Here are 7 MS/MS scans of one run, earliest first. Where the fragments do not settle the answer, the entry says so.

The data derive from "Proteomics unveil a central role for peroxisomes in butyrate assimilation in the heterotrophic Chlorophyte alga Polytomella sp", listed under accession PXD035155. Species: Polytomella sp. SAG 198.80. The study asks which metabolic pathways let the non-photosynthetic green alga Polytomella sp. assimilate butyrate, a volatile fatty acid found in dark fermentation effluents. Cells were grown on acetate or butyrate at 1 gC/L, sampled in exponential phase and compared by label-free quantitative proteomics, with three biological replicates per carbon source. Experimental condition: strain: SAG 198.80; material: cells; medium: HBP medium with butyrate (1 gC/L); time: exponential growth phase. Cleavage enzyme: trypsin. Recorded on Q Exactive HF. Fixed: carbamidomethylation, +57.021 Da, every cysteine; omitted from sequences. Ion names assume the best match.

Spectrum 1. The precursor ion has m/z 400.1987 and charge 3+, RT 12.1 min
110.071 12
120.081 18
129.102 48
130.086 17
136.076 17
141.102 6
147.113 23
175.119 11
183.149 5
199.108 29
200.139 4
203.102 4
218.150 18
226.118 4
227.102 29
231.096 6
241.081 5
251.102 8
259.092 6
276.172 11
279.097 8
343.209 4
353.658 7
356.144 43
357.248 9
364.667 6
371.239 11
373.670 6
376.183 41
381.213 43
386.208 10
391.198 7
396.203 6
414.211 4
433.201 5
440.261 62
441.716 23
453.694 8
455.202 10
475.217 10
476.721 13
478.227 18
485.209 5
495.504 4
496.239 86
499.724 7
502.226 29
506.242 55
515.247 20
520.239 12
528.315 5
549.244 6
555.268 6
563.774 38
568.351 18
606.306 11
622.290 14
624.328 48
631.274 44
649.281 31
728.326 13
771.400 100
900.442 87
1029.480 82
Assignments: y1 147.113; y2 218.150; y3 381.213; y4 496.239; y5 624.328; y6 771.400; y6++ 386.208; y7 900.442; y8 1029.480; y8++ 515.247; y9++ 563.774; y9+++ 376.183; y1-H2O 129.102; y1-NH3 130.086; y2-H2O 200.139; y4-H2O 478.227; y7-H2O++ 441.716; y8-H2O++ 506.242; y9-NH3++ 555.268; a2 141.102; internal-PE-CO 199.108; internal-PE 227.102; internal-EE-CO 231.096; internal-EE-H2O 241.081; internal-DY-CO 251.102; internal-EE 259.092; internal-FK 276.172; internal-DY 279.097; internal-PEE 356.144; internal-FKD 391.198; internal-EFKD 520.239; immonium F 120.081; immonium Y 136.076
Peptide: APEEFKDYAK at M+1 [99%]
PTMs: none
Calculated monoisotopic mass: 1196.5714 Da

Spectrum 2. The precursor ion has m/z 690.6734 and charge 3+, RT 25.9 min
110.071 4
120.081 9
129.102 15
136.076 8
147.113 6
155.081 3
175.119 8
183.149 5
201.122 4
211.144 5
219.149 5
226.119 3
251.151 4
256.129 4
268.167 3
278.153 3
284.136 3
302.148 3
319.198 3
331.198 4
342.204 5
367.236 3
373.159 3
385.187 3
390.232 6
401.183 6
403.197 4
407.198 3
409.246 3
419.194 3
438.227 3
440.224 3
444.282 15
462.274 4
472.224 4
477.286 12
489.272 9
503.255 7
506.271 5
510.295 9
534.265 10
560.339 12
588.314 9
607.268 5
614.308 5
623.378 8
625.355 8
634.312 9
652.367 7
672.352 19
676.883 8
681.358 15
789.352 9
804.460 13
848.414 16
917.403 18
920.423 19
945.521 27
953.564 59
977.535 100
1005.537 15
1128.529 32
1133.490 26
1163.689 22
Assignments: y1 147.113; y3 390.232; y5 560.339; y7 804.460; y9 1005.537; b3 268.167; b5 472.224; b8 789.352; b9 917.403; y1-H2O 129.102; b11-H2O 1133.490; immonium F 120.081
Peptide: VPAGM[Oxidation]TSEQFSNLMAVDKK at M+1 [98%]
PTMs: oxidation on M5
Calculated monoisotopic mass: 2067.9969 Da

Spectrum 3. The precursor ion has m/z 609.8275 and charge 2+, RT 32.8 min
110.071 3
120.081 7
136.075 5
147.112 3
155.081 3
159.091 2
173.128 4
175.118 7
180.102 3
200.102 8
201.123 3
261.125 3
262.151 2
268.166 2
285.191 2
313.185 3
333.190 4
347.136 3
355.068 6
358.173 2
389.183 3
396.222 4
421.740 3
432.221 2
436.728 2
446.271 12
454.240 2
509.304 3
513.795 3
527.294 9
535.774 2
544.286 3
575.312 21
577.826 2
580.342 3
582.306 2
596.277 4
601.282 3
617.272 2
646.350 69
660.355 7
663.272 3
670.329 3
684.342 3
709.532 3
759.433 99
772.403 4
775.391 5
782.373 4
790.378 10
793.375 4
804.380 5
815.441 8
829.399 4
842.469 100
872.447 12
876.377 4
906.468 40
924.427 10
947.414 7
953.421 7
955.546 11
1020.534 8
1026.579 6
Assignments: y1 175.118; y2 262.151; y3 333.190; y4 446.271; y5 575.312; y6 646.350; y7 759.433; y8 906.468; b3 200.102; b4 313.185; y8-CH4SO 842.469; b5-CH4SO 396.222; b6-CH4SO 509.304; b7-CH4SO 580.342; a4 285.191; p-CH4SO++ 577.826; internal-LM[Oxidation] 261.125
Peptide: GAALM[Oxidation]LAELASR [99%]
PTMs: oxidation on M5
Calculated monoisotopic mass: 1217.6438 Da

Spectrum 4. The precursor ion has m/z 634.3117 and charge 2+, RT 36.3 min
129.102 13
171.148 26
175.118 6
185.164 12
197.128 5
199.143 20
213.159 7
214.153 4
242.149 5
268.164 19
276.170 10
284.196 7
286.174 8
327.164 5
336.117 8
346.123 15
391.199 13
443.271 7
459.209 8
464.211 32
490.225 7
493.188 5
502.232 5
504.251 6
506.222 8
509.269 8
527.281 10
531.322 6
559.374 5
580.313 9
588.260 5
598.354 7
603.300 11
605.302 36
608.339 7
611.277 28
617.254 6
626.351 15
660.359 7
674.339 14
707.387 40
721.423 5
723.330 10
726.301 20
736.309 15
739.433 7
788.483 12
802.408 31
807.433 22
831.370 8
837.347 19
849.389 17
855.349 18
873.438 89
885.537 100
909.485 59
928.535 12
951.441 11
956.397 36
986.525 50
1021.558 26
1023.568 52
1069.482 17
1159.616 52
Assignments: y2 336.117; y3 464.211; y4 611.277; y5 726.301; y6 855.349; y7 956.397; y8 1069.482; b2 199.143; y6-H2O 837.347; a2 171.148
Peptide: VVLTEDFKDW[Oxidation] [75%]

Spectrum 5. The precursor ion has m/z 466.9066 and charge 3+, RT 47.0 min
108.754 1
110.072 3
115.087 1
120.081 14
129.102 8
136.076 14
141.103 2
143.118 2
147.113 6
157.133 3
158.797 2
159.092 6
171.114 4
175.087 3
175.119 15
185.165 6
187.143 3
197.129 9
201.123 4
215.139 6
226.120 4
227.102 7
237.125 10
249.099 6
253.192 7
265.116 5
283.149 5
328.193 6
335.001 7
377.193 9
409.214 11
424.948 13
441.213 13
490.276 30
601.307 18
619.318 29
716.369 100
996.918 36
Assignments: y1 175.119; y2 377.193; y3 490.276; y4 619.318; y5 716.369; y6++ 409.214; b2 265.116; y4-H2O 601.307; a2 237.125; internal-LT-CO 187.143; internal-LT-H2O 197.129; internal-LT 215.139; internal-PE 227.102; immonium F 120.081; immonium Y 136.076; immonium W 159.092
Peptide: TYGFLTPELW[Oxidation]R [90%]
PTMs: oxidation on W10
Calculated monoisotopic mass: 1397.6980 Da

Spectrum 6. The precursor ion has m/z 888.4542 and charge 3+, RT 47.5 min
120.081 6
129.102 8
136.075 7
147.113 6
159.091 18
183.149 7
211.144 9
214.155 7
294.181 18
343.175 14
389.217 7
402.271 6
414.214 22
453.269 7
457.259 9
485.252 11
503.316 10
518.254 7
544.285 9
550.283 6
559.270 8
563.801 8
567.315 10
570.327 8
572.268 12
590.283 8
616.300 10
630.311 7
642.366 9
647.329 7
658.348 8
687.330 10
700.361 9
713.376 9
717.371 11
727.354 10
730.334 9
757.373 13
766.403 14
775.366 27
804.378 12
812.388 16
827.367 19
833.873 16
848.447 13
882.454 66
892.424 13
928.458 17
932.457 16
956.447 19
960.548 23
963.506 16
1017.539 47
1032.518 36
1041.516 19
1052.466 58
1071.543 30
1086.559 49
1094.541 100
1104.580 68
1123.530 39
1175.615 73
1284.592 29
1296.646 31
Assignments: y1 147.113; y2 294.181; y9 1094.541; b3 343.175; b4 414.214; b5 485.252; y17-NH3++ 1032.518; a2 129.102; p-NH3+++ 882.454; internal-YKP 389.217; internal-PLIE 453.269; internal-PLIEN 567.315; internal-PDPTIY 687.330; immonium F 120.081; immonium Y 136.075; immonium W 159.091
Peptide: GVWAAPLIENPEYKPDPTIYNFK at M+1 [35%]; else GVWAAPLIEN[Deamidated]PEYKPDPTIYNFK [20%]; else GVWAAPLIENPEYKPDPTIYN[Deamidated]FK [5%]

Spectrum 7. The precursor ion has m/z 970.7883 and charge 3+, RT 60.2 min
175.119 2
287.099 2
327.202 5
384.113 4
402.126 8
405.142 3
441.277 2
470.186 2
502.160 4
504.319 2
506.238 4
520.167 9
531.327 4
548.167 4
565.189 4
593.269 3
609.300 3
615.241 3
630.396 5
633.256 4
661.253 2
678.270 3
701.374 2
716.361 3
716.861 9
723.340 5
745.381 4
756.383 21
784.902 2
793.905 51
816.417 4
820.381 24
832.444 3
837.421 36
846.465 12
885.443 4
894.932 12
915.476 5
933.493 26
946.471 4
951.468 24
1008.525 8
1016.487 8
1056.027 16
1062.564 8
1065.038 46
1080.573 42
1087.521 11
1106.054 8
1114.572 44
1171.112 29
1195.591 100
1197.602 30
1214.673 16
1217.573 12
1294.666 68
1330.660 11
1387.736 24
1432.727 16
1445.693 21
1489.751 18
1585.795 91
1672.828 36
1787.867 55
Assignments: no assignments
Peptide: unassigned